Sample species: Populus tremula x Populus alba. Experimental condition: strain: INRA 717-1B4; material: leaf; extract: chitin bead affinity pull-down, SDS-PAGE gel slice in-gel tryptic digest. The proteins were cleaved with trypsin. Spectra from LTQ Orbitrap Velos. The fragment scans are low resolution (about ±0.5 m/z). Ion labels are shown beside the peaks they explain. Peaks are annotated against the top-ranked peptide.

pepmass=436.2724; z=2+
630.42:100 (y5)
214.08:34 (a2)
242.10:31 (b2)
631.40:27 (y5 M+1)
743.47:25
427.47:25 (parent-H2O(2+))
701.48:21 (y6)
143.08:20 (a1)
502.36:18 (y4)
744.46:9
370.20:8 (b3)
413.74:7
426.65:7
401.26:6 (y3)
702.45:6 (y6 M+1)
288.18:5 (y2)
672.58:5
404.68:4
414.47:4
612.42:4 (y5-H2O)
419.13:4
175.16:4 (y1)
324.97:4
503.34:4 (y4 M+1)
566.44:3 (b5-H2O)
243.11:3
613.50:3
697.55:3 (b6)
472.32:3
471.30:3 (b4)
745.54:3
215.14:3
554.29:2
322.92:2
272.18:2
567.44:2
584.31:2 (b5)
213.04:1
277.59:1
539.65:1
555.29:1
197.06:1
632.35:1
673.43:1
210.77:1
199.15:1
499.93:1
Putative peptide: [+57.0215]-IAQTLLR [80%]; other [20%]
Precursor neutral mass: 870.530 Da